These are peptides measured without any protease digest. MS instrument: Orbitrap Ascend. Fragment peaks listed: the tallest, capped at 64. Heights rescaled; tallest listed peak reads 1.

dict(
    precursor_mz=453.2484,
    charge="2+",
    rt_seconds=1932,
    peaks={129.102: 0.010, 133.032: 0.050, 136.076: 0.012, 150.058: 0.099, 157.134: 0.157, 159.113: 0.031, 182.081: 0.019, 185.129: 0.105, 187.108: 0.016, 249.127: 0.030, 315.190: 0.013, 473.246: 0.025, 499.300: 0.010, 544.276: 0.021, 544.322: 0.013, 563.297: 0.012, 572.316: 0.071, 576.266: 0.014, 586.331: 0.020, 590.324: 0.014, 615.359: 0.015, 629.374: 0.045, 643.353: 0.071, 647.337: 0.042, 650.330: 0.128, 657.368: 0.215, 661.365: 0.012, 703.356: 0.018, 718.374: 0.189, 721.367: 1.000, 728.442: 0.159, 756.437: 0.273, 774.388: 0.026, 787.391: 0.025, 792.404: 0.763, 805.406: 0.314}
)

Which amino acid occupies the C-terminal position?
Residue: methionine (M).

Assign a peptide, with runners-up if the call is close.
* IAASRSAVM (99%)

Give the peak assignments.
150.058: y1, 157.134: a2, 185.129: b2, 249.127: y2, 499.300: b5, 563.297: y5, 586.331: b6, 629.374: a7, 650.330: y6, 657.368: b7, 703.356: y7-H2O, 721.367: y7, 728.442: a8, 756.437: b8, 774.388: y8-H2O, 792.404: y8

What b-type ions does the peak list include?
b2, b5, b6, b7 and b8.

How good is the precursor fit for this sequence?
Calculated m/z: 453.2473; error: +2.4 ppm.

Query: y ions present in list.
y1, y2, y5, y6, y7 and y8.